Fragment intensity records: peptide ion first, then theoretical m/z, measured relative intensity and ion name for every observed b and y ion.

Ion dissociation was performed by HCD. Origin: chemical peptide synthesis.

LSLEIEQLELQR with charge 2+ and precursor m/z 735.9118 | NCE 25
175.119	15	y1
201.123	17	b2
303.178	19	y2
314.207	7	b3
416.262	33	y3
443.250	56	b4
514.790	5	y8++
545.304	45	y4
556.334	17	b5
579.312	3	y9++
635.854	20	y10++
658.388	34	y5
679.370	4	y11++
685.377	8	b6
786.447	43	y6
813.435	12	b7
915.489	100	y7
926.519	8	b8
1028.573	64	y8
1055.562	7	b9
1157.616	35	y9
1168.646	3	b10
1270.700	9	y10
1296.705	2	b11
1357.732	5	y11

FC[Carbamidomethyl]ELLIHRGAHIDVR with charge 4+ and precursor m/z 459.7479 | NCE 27
175.119	3	y1
251.653	3	y4++
274.187	69	y2
308.106	17	b2
320.182	3	y5++
354.197	4	y9+++
389.214	10	y3
391.892	9	y10+++
429.586	18	y11+++
437.149	4	b3
445.564	3	b11+++
462.262	6	y8++
467.281	22	y12+++
502.298	8	y4
510.295	70	y13+++
521.601	5	b13+++
530.792	32	y9++
550.233	2	b4
563.639	100	y14+++
587.334	36	y10++
599.313	2	b10++
639.357	2	y5
643.876	38	y11++
667.843	9	b11++
700.418	24	y12++
764.939	3	y13++
767.416	2	y7

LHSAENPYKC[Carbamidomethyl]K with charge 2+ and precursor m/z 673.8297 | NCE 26
147.113	3	y1
251.150	89	b2
307.143	24	y2
338.182	14	b3
409.219	2	b4
435.238	7	y3
538.262	6	b5
548.758	9	y9++
600.777	12	b10++
617.288	63	y10++
652.305	13	b6
695.354	15	y5
809.397	10	y6
912.421	8	b8
938.440	9	y7
1009.477	17	y8
1040.516	14	b9
1096.509	100	y9

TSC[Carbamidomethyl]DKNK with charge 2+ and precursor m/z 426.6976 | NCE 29
147.113	28	y1
189.087	54	b2
261.156	28	y2
332.658	36	y5++
376.174	100	y6++
389.251	26	y3
464.145	8	b4
504.278	33	y4
664.308	100	y5
706.282	7	b6
751.340	53	y6